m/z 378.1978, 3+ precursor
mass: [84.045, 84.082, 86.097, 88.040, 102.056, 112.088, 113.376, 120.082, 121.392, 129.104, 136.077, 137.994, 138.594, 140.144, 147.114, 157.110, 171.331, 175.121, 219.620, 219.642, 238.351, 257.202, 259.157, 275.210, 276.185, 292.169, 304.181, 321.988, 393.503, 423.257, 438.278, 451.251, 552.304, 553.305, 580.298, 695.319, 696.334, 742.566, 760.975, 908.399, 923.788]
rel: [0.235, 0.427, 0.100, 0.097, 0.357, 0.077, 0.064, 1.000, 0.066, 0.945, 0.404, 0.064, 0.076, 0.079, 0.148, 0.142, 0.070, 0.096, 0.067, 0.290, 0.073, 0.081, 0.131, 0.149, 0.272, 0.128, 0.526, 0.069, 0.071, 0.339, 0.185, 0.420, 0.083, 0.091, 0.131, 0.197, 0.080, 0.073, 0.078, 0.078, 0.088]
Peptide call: RFFEDYKK (0.99)
Mods: none; Formula: C54H77N13O14; Precursor mass error: +0.2 ppm; Explained intensity: 81%; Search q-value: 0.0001; Order taken from the database: R1-F2
Labelled peaks:
imm F: 120.082
y1-H2O: 129.104
b2: 304.181
imm K-NH3: 84.082
b3: 451.251
imm Y: 136.077
imm E: 102.056
a3: 423.257
y3 2+: 219.642
a2: 276.185
imm E-H2O: 84.045
b5: 695.319
y3: 438.278
y2: 275.210
y1: 147.114
b4: 580.298
int. YK: 292.169
imm D: 88.040
y4: 553.305
a4: 552.304
y2-H2O: 257.202
imm R-NH3: 112.088

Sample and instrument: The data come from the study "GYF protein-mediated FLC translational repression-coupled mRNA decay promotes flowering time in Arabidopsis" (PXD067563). The sample was obtained from Arabidopsis thaliana. Sample conditions: material: seedlings; time: 1 week old; genotype: wild type; treatment: GFP-Trap pull-down; extract: GFP-Trap immunoprecipitate, on-bead digest. The proteins had been digested by trypsin. Spectra were recorded on Orbitrap Eclipse using HCD fragmentation.